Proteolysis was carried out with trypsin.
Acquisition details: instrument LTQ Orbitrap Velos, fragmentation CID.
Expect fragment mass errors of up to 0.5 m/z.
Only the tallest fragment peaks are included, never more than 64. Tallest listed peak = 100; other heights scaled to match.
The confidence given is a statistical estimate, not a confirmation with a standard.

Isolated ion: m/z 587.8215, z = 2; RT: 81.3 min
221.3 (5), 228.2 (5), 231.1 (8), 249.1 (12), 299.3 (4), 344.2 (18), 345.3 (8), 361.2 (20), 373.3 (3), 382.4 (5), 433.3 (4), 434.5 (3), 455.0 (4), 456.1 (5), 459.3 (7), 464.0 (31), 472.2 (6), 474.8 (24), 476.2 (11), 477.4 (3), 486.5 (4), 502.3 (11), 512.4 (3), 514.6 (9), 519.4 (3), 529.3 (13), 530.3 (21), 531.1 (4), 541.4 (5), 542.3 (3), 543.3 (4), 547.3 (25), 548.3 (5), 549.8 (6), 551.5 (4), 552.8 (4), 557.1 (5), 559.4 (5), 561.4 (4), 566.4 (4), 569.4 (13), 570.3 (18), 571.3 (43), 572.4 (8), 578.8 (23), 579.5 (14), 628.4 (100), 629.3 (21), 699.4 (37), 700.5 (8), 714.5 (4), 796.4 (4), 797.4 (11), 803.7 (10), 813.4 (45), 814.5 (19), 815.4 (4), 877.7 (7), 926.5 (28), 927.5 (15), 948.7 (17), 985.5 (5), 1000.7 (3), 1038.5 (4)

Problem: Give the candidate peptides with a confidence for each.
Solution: FTLNAGPIWR
Reliability: 0.99
Close rivals: nothing close

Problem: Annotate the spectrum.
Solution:
- 221.3: a2
- 231.1: b2-H2O
- 249.1: b2
- 344.2: b3-H2O or y2-NH3
- 361.2: y2
- 459.3: b4-NH3
- 464.0: y8++
- 476.2: b4
- 477.4: b4 isotope
- 529.3: b5-H2O
- 530.3: b5-NH3
- 547.3: b5
- 548.3: b5 isotope
- 571.3: y4
- 572.4: y4 isotope
- 578.8: precursor-H2O++
- 628.4: y5
- 629.3: y5 isotope
- 699.4: y6
- 700.5: y6 isotope
- 797.4: b8-NH3
- 813.4: y7
- 926.5: y8
- 927.5: y8 isotope
- 1000.7: b9

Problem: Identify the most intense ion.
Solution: It is y5 at m/z 628.4: the last 5 residues (GPIWR), charge 1+.

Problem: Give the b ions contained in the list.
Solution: b2, b4, b5 and b9.

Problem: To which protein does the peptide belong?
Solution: Lipoprotein (MXAN_7199, Q1CWB1), residues 308 to 317.

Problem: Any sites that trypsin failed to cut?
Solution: Missed sites: 0.